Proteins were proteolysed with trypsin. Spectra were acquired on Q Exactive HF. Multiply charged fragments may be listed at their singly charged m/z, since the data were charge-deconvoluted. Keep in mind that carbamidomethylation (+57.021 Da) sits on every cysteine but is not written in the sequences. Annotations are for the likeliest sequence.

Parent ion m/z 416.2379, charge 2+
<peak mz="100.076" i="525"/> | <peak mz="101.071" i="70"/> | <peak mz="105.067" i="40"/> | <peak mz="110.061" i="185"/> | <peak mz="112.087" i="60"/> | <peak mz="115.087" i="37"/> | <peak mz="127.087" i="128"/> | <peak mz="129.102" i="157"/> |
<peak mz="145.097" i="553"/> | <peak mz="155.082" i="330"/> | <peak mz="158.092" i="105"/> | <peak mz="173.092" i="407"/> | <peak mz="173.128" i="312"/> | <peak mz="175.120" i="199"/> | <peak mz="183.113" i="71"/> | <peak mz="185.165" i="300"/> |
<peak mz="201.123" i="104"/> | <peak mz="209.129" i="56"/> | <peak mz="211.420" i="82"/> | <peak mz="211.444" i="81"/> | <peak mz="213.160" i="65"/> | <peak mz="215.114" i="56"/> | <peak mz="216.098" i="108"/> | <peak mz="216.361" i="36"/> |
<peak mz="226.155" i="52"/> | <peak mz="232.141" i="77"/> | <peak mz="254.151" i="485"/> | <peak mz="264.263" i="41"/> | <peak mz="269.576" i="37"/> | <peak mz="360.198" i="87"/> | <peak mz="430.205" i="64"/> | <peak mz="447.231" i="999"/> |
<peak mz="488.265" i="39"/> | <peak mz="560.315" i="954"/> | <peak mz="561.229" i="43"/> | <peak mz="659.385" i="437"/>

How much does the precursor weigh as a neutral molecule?
With 1.00728 as the proton mass, (m/z − 1.00728) × 2 = 830.461 Da.

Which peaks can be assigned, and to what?
y4 (447.231), y5 (560.315), a2 (145.097), b3-H2O (254.151), y6 (659.385), b2 (173.092), b2-H2O (155.082), int. TV-CO (173.128), int. VI-CO (185.165), y1 (175.120), int. SQ (216.098), y1-NH3 (158.092), int. TV (201.123), y3 (360.198), y2 (232.141), int. TV-H2O (183.113), immonium Q (101.071), int. VI (213.160), y4-NH3 (430.205), immonium R-NH3 (112.087), y2-NH3 (215.114)

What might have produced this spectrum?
{"ATVISQGR": "99%"}

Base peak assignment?
The peak at m/z 447.231 is assigned to y4, which represents the last 4 residues (SQGR), charge 1+.

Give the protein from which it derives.
Large ribosomal subunit protein bL21 (rplU, Q0K6P4), residues 61 to 68.